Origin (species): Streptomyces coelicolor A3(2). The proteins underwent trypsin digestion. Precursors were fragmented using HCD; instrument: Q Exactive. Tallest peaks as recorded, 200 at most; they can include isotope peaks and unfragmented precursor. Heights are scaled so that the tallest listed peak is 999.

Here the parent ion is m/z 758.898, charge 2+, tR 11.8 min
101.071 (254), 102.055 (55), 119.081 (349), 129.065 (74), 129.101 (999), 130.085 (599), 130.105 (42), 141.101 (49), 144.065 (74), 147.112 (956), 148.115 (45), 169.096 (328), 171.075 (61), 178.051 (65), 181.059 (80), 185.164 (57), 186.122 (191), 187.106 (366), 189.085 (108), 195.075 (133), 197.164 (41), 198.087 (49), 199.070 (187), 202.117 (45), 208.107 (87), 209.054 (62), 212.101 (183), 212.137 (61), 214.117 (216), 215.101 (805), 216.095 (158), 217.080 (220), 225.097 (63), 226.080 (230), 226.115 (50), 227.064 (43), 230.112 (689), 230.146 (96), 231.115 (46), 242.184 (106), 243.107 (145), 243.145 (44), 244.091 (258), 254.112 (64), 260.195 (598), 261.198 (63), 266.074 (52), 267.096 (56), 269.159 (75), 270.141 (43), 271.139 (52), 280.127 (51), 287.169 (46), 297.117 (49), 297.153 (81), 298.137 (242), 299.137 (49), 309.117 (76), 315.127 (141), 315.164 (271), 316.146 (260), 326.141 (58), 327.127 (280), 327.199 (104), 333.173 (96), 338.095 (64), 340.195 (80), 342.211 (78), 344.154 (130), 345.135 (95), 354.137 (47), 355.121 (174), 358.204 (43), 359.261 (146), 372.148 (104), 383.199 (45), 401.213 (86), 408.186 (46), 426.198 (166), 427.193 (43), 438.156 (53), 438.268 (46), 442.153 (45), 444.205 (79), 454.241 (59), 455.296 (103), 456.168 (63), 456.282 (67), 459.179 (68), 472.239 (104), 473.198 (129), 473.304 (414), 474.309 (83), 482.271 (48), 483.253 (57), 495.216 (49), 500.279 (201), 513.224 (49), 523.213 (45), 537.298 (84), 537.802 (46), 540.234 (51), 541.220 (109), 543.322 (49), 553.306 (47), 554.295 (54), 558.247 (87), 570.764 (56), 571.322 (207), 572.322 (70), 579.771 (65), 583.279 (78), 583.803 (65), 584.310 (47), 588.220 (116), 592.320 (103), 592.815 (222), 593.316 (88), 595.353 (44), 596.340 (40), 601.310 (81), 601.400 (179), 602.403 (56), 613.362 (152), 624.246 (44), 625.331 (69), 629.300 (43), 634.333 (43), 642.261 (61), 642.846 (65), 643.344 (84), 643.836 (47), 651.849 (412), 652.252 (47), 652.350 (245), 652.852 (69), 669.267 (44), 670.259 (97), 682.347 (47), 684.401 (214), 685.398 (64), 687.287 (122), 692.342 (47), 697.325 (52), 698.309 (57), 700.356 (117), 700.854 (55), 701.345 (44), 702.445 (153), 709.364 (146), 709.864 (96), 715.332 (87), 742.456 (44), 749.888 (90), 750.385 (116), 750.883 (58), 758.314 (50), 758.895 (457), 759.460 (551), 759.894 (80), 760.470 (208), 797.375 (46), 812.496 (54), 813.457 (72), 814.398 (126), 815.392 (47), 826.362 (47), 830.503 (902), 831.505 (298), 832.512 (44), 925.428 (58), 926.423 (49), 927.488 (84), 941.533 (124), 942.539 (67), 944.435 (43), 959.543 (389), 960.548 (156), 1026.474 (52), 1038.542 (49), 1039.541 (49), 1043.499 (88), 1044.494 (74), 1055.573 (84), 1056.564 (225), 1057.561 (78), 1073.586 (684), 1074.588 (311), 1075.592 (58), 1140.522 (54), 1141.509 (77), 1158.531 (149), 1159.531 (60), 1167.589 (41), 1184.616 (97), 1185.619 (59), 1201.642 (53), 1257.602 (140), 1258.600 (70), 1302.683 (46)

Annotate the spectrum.
y1 +K at 147.112, y2 +I at 260.195, y3 +V at 359.261, y4 +N at 473.304, y5 +K at 601.400, y6 +T at 702.445, y8 +AG at 830.503, y9 +E at 959.543, y10 +N at 1073.586, y10++ at 537.298, y11 +Q at 1201.642, y12 +T at 1302.683, y12++ at 651.849, y13++ +D at 709.364, b2 +VD at 215.101, b3 +T at 316.146, b4 +Q at 444.205, b5 +N at 558.247, b6 +E at 687.287, b11 at 1158.531, b11++ at 579.771, b12 +V at 1257.602, b12++ at 629.300, y1-H2O at 129.101, y1-NH3 at 130.085, y2-H2O at 242.184, y4-H2O at 455.296, y4-NH3 at 456.282, y8-H2O at 812.496, y9-H2O at 941.533, y10-H2O at 1055.573, y10-NH3 at 1056.564, y11-NH3 at 1184.616, y11-H2O++ at 592.320, y11-NH3++ at 592.815, y12-H2O++ at 642.846, y13-H2O++ at 700.356, b3-H2O at 298.137, b4-H2O at 426.198, b5-H2O at 540.234, b5-NH3 at 541.220, b6-NH3 at 670.259, b10-H2O at 1026.474, b11-H2O at 1140.522, b11-NH3 at 1141.509, b11-H2O++ at 570.764, a2 at 187.106, precursor-H2O++ at 749.888, precursor-NH3++ at 750.385, precursor++ at 758.895, int AG at 129.065, int NV-CO at 186.122, int DT-CO at 189.085, int DT-H2O at 199.070, int TQ-CO at 202.117, int TQ-H2O at 212.101, int NV at 214.117, int NE-CO at 216.095, int DT at 217.080, int NE-H2O at 226.080, int TQ at 230.112, int QN at 243.107, int KN at 243.145, int NE at 244.091, int GTK-H2O at 269.159, int GTK at 287.169, int NEA-H2O at 297.117, int NEA at 315.127, int TQN-H2O at 326.141, int DTQ-H2O at 327.127, int NVI at 327.199, int KNV at 342.211, int TQN at 344.154, int DTQ at 345.135, int QNE-H2O at 354.137, int AGTK at 358.204, int QNE at 372.148, int GTKN at 401.213, int DTQN at 459.179, int TQNE at 473.198, immonium Q at 101.071, immonium E at 102.055, y1-H2O iso1 at 130.105, y1 iso1 at 148.115, int TQ iso1 at 231.115, y2 iso1 at 261.198, b3-H2O iso1 at 299.137, y4 iso1 at 474.309, y10++ iso1 at 537.802, y11-NH3++ iso1 at 593.316, y5 iso1 at 602.403, y12-H2O++ iso1 at 643.344, y12++ iso1 at 652.350, y12++ iso2 at 652.852, y13-H2O++ iso1 at 700.854, y13++ iso1 at 709.864, precursor-NH3++ iso1 at 750.883, y8 iso1 at 831.505, y8 iso2 at 832.512, y9-H2O iso1 at 942.539, y9 iso1 at 960.548, y10-NH3 iso1 at 1057.561, y10 iso1 at 1074.588, y10 iso2 at 1075.592, b11 iso1 at 1159.531, y11-NH3 iso1 at 1185.619, b12 iso1 at 1258.600

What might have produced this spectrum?
#1 VDTQNEAGTKNVIK (near certain)

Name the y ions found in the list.
y1, y2, y3, y4, y5, y6, y8, y9, y10, y11, y12 and y13.

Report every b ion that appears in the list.
b2, b3, b4, b5, b6, b11 and b12.

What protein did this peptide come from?
Small ribosomal subunit protein uS19 (rpsS, Q9L0D6), residues 19 to 32.

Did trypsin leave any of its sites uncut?
The peptide has 1, after K10.